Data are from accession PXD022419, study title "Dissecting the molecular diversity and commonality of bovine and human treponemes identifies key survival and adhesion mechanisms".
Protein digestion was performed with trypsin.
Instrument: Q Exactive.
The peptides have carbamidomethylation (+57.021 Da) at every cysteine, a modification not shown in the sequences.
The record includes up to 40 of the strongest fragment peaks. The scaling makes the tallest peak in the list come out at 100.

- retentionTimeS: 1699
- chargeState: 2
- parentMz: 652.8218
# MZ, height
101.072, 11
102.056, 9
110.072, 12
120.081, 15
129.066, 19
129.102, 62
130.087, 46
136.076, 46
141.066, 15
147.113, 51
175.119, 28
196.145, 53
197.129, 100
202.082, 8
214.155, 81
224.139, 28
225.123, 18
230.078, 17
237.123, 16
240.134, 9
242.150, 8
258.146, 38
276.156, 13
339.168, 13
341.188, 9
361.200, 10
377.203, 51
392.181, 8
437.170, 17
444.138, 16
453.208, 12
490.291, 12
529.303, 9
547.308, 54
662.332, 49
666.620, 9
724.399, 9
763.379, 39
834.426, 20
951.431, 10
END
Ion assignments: 147.113 -> y1; 276.156 -> y2; 377.203 -> y3; 490.291 -> y4; 547.308 -> y5; 662.332 -> y6; 763.379 -> y7; 834.426 -> y8; 242.150 -> b2; 129.102 -> y1-H2O; 130.087 -> y1-NH3; 258.146 -> y2-H2O; 529.303 -> y5-H2O; 224.139 -> b2-H2O; 225.123 -> b2-NH3; 339.168 -> b3-NH3; 453.208 -> b4-H2O; 101.072 -> a1; 214.155 -> a2; 202.082 -> internal ND-CO; 230.078 -> internal ND; 102.056 -> immonium E
First choice: QLNDATN(+0.98)GLTEK
P(correct): 99%
Intensity explained: 62%; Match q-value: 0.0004; Protein match: Methyl-accepting transducer domain-containing protein (HMPREF9195_01904, A0AA87TEG9); Residues the ladder does not order: Q1-L2, N3-D4